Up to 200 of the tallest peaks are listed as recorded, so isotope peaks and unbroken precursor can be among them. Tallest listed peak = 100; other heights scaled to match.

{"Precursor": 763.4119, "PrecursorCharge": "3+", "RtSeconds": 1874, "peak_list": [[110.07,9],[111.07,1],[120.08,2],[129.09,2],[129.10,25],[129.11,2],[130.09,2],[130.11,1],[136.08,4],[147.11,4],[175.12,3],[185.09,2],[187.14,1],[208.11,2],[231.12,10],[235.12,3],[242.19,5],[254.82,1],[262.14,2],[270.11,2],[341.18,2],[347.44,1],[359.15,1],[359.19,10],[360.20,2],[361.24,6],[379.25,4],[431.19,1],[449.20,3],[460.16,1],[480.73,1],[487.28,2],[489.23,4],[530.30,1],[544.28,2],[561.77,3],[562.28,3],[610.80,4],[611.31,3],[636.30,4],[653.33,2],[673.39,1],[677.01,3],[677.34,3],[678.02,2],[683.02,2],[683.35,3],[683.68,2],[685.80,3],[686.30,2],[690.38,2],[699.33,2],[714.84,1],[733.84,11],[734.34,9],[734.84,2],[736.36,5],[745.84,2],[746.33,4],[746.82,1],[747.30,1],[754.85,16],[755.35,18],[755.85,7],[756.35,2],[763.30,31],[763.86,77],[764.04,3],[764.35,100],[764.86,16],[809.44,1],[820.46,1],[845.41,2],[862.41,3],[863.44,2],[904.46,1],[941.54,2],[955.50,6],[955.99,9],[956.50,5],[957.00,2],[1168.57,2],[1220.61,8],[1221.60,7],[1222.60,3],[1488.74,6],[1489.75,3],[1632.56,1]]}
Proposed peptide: IKHPSYTLKPGDMFSVKPDK
Assignment confidence: 99%
Modifications: none | Elemental formula: C105H166N26O29S | Calculated monoisotopic mass: 2287.2035 Da | Precursor mass error: +4.5 ppm | Cleavages seen: 11 of 19 | Protein: Small ribosomal subunit protein uS4m (NAM9, P27929) | Precursor neutral mass: 2287.214 Da | Residues whose order the peaks leave open: I1-K2, P4-S5, Y6-K9, G11-M13, S15-V16
Assigned peaks:
| m/z | ion |
|---|---|
| 147.11 | y1 |
| 262.14 | y2 |
| 359.19 | y3 |
| 487.28 | y4 |
| 673.39 | y6 |
| 820.46 | y7 |
| 562.28 | y10^2+ |
| 1220.61 | y11 |
| 610.80 | y11^2+ |
| 863.44 | y15^2+ |
| 955.50 | y17^2+ |
| 683.02 | y18^3+ |
| 242.19 | b2 |
| 379.25 | b3 |
| 129.10 | y1-H2O |
| 130.09 | y1-NH3 |
| 341.18 | y3-H2O |
| 361.24 | b3-H2O |
| 809.44 | b7-H2O |
| 270.11 | int(PGD) |
| 449.20 | int(PSYT) |
| 110.07 | Imm-H |
| 120.08 | Imm-F |
| 136.08 | Imm-Y |
| 111.07 | Imm-H M+1 |
| 130.11 | y1-H2O M+1 |
| 360.20 | y3 M+1 |
| 611.31 | y11^2+ M+1 |
| 683.35 | y18^3+ M+1 |
| 683.68 | y18^3+ M+2 |

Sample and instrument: Source species: Saccharomyces cerevisiae. Experimental condition: material: mitochondria; genotype: fmp40 deletion; method: Orbitrap Exploris 480, DDA positive mode. Proteolysis: trypsin. Fragmentation | HCD.